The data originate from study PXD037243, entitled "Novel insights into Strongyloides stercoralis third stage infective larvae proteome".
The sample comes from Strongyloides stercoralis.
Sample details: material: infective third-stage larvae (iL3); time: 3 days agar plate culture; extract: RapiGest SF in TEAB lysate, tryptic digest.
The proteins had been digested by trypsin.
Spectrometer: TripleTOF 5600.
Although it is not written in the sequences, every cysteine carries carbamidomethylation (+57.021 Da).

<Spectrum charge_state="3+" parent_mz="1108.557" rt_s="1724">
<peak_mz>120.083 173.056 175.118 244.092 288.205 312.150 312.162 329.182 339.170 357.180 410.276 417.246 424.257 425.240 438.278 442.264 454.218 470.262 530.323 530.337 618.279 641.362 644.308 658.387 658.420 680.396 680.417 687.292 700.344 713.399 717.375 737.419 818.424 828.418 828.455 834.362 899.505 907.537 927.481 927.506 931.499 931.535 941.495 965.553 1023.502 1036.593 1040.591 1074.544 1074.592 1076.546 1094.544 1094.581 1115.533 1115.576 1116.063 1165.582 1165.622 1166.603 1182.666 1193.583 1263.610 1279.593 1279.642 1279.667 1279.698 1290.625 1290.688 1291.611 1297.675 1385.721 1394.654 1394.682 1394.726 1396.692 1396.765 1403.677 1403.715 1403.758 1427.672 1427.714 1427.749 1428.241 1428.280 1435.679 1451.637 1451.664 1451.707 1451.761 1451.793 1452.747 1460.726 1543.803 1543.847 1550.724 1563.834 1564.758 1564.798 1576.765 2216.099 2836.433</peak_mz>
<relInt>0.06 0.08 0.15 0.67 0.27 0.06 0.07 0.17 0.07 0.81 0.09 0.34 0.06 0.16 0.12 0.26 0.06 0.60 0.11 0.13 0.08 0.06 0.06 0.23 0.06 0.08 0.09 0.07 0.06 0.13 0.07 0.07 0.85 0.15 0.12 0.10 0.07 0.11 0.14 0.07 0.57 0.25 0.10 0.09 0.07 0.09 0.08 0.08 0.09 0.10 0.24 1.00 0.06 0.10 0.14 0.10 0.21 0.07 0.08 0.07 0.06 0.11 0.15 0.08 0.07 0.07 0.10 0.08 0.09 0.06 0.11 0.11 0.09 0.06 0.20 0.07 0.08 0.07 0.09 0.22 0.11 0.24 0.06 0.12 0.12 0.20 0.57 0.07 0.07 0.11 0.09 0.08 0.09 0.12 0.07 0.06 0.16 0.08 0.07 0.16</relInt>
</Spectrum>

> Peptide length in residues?
Residues: 30.

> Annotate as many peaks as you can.
175.118 (y1) | 288.205 (y2) | 417.246 (y3) | 530.323 (y4) | 658.387 (y5) | 818.424 (y6) | 931.499 (y7) | 1094.581 (y8) | 1165.622 (y9) | 1279.642 (y10) | 1394.682 (y11) | 1451.707 (y12) | 1564.798 (y13) | 1427.714 (y25(2+)) | 173.056 (b2) | 244.092 (b3) | 357.180 (b4) | 470.262 (b5) | 680.396 (b7) | 737.419 (b8) | 907.537 (b10) | 1182.666 (b12) | 1297.675 (b13) | 1396.765 (b14) | 1543.803 (b15) | 641.362 (y5-NH3) | 1076.546 (y8-H2O) | 2836.433 (y25-H2O) | 339.170 (b4-H2O) | 1036.593 (b11-H2O) | 1279.667 (b13-H2O) | 329.182 (a4) | 120.083 (imm F)

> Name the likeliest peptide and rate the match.
1. DGALLPIGGLFQDVFTDLGDNAYLCQLEIR | 0.99

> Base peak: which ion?
m/z 1094.581 is y8: the last 8 residues (YLCQLEIR), charge 1+.

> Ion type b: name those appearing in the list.
b2, b3, b4, b5, b7, b8, b10, b12, b13, b14 and b15.

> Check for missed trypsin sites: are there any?
No, none.